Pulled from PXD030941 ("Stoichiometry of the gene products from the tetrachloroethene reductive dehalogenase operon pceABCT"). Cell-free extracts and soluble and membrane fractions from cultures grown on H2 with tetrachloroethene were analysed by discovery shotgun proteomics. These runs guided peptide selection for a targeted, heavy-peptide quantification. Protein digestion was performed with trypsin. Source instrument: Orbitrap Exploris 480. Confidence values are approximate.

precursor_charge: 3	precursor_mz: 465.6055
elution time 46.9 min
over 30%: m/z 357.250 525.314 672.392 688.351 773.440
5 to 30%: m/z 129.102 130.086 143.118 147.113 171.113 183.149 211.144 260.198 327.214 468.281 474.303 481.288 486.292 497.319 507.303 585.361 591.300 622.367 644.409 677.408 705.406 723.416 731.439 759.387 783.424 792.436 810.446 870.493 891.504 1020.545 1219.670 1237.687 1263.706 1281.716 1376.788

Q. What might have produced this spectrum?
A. LGRPTPTSVEPIK - 99%

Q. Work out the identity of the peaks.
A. y1 (147.113), y2 (260.198), y3 (357.250), y4 (486.292), y5 (585.361), y6 (672.392), y7 (773.440), y8 (870.493), y12 (1281.716), b2 (171.113), b3 (327.214), b5 (525.314), b6 (622.367), b7 (723.416), b8 (810.446), y1-18 (129.102), y1-17 (130.086), y4-18 (468.281), y12-18 (1263.706), b5-18 (507.303), b7-18 (705.406), b8-18 (792.436), b9-18 (891.504), b10-18 (1020.545), a2 (143.118), a5 (497.319), internal PI-28 (183.149), internal PI (211.144)

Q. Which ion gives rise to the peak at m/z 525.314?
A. The ion at m/z 525.314 is b5, corresponding to the first 5 residues (LGRPT), charge 1+.

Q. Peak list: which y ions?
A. y1, y2, y3, y4, y5, y6, y7, y8 and y12.

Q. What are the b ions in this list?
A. b2, b3, b5, b6, b7 and b8.

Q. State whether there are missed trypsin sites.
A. Count: 0.